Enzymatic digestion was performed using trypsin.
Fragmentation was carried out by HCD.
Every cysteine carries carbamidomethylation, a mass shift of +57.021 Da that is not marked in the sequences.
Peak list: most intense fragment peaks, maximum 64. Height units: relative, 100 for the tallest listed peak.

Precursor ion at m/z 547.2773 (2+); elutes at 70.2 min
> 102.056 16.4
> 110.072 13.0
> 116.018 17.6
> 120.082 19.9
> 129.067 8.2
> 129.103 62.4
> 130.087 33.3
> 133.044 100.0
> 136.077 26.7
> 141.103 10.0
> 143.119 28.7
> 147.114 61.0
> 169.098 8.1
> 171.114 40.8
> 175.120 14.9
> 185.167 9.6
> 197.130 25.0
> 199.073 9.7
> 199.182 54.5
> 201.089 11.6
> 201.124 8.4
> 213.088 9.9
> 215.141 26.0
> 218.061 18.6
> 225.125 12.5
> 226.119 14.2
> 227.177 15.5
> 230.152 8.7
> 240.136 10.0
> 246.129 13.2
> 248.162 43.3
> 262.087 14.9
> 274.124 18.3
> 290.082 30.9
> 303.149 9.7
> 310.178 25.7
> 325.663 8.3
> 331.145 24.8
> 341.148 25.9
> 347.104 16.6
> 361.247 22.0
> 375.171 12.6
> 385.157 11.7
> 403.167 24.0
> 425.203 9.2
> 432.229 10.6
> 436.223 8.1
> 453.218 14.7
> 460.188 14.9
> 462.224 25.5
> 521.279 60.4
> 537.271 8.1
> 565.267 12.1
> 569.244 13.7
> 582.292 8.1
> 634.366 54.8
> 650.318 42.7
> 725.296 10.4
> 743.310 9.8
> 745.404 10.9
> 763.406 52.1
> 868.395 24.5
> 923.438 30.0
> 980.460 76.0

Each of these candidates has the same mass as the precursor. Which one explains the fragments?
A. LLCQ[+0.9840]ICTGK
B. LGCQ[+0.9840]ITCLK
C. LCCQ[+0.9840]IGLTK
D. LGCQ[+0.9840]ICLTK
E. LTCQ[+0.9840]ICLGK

D, which is LGCQ[+0.9840]ICLTK.

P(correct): 0.99
Peak labels: 147.114 (y1), 248.162 (y2), 361.247 (y3), 521.279 (y4), 634.366 (y5), 763.406 (y6), 923.438 (y7), 462.224 (y7^2), 980.460 (y8), 171.114 (b2), 331.145 (b3), 460.188 (b4), 129.103 (y1-H2O), 130.087 (y1-NH3), 230.152 (y2-H2O), 453.218 (y7-H2O^2), 143.119 (a2), 303.149 (a3), 197.130 (LT-H2O internal), 215.141 (LT internal), 218.061 (GC internal), 246.129 (IC-CO internal), 262.087 (CQ[+0.9840]-CO internal), 274.124 (IC internal), 290.082 (CQ[+0.9840] internal), 347.104 (GCQ[+0.9840] internal), 375.171 (CLT internal), 403.167 (CQ[+0.9840]I internal), 133.044 (C(cam) immonium)